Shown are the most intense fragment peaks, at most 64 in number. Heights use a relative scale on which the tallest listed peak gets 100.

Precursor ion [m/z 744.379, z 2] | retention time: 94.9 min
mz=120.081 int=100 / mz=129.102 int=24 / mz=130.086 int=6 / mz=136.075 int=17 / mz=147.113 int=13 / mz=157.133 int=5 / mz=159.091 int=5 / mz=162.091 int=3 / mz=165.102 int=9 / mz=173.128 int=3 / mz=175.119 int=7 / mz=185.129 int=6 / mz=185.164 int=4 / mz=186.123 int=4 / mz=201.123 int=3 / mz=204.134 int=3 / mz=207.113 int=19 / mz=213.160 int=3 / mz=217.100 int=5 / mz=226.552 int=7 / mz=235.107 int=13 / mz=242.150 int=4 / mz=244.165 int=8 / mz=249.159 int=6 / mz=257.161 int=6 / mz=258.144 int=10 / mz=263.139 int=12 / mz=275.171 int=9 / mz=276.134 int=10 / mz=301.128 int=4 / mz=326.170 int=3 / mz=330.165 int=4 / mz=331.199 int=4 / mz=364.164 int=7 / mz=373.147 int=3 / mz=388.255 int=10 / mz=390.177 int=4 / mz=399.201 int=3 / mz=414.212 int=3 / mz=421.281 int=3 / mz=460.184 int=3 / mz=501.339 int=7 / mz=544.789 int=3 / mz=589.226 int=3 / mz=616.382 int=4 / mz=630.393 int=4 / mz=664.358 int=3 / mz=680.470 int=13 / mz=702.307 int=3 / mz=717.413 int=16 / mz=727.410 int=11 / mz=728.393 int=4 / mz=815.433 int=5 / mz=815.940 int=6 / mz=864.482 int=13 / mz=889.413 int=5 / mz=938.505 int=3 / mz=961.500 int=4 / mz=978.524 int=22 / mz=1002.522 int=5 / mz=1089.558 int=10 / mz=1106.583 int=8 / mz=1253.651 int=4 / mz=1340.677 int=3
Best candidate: FSFQNFSELLQK
Estimated confidence: almost certain
Close rivals: n/a
PTMs: none
Formula: C70H102N16O20
Species: Fervidobacterium pennivorans
Stretches of unproven order: S7-E8
Assigned peaks:
mz,ion
147.113,y1
275.171,y2
388.255,y3
501.339,y4
717.413,y6
864.482,y7
978.524,y8
1106.583,y9
1253.651,y10
1340.677,y11
235.107,b2
129.102,y1-H2O
130.086,y1-NH3
257.161,y2-H2O
258.144,y2-NH3
961.500,y8-NH3
1089.558,y9-NH3
544.789,y9-H2O²⁺
217.100,b2-H2O
364.164,b3-H2O
207.113,a2
242.150,int(LQ)
276.134,int(FQ)
330.165,int(SEL)
390.177,int(FQN)
120.081,Imm-F

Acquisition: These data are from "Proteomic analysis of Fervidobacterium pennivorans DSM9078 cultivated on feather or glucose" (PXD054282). The sample comes from Fervidobacterium pennivorans DSM 9078. Conditions of this sample: strain: DSM 9078; genome: CP003260. Enzyme: trypsin. For these measurements the instrument was Orbitrap Exploris 480.